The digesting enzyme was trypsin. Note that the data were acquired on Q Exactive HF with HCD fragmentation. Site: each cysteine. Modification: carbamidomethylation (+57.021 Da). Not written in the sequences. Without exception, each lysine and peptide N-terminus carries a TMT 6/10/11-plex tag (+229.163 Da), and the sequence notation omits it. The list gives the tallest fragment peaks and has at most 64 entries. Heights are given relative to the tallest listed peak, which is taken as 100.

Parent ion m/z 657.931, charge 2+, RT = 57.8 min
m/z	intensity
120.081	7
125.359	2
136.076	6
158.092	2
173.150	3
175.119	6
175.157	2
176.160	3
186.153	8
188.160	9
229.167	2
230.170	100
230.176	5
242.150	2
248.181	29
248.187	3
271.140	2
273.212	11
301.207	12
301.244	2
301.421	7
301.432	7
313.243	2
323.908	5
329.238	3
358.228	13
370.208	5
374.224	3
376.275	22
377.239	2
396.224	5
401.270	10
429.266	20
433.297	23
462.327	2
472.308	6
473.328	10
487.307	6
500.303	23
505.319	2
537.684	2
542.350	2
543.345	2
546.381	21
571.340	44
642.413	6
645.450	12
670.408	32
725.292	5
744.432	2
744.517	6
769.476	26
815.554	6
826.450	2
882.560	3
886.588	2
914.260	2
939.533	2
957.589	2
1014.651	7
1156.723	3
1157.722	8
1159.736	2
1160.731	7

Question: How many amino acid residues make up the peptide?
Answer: 10 residues long.

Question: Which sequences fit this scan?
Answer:
#1 AGAAAVVLGK | confident, 99%

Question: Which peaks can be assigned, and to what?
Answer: 230.170 (whole tag), 242.150 (AAV internal), 271.140 (GAAA internal), 273.212 (a1+), 301.207 (b1+), 358.228 (b2+), 376.275 (y1+), 401.270 (a3+), 429.266 (b3+), 433.297 (y2+), 472.308 (a4+), 500.303 (b4+), 543.345 (a5+), 546.381 (y3+), 571.340 (b5+), 642.413 (a6+), 645.450 (y4+), 670.408 (b6+), 744.517 (y5+), 769.476 (b7+), 815.554 (y6+), 882.560 (b8+), 886.588 (y7+), 1014.651 (y9+)

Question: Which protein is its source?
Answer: Kelch domain-containing protein 8B (Klhdc8b, Q9D2D9), residues 70 to 79.

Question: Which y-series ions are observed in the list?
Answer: y1, y2, y3, y4, y5, y6, y7 and y9.